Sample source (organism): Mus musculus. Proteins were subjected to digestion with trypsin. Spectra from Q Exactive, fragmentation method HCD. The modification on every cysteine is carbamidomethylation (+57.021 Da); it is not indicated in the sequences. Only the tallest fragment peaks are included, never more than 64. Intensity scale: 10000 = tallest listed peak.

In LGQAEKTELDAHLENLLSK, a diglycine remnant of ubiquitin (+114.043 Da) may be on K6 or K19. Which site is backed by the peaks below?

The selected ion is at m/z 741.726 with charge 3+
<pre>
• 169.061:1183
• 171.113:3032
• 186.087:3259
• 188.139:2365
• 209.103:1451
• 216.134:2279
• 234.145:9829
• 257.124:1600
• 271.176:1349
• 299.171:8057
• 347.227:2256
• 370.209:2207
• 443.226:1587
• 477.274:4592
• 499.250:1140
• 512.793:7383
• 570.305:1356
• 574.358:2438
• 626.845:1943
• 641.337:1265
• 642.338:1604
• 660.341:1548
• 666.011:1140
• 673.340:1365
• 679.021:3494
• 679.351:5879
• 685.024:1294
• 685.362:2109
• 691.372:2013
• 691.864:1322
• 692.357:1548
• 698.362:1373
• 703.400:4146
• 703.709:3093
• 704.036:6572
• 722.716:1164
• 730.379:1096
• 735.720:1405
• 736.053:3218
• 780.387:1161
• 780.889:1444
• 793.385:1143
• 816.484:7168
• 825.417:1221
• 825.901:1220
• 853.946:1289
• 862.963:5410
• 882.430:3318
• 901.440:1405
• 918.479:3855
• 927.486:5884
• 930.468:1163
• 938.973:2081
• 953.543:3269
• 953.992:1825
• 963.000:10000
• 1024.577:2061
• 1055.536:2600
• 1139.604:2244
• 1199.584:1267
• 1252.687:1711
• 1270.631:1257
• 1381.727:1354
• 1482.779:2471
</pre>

y2 at 234.145, y9++ at 512.793 and y7 at 816.484 can be explained by K6 but not by K19. The modification sits at K6, so the peptide is LGQAEK(+114.04)TELDAHLENLLSK.

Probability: 0.99
Peak identities: 171.113 [b2], 186.087 [internal-GQ], 209.103 [internal-AH], 216.134 [y2-H2O], 234.145 [y2], 257.124 [internal-GQA], 271.176 [a3], 299.171 [b3], 347.227 [y3], 370.209 [b4], 443.226 [internal-AEK(+114.04)], 477.274 [y8++], 499.250 [b5], 512.793 [y9++], 570.305 [y10++], 574.358 [y5], 626.845 [y11++], 642.338 [y16+++], 685.024 [y17+++], 685.362 [y17+++ M+1], 691.372 [y12++], 703.400 [y6], 735.720 [parent-H2O+++], 736.053 [parent-NH3+++], 816.484 [y7], 825.417 [b14++], 862.963 [y14++], 882.430 [b15++], 918.479 [y15-H2O++], 927.486 [y15++], 930.468 [b16-NH3++], 938.973 [b16++], 953.543 [y8], 953.992 [y16-H2O++], 963.000 [y16++], 1024.577 [y9], 1055.536 [y18++], 1139.604 [y10], 1199.584 [b10], 1252.687 [y11], 1270.631 [b11], 1381.727 [y12], 1482.779 [y13]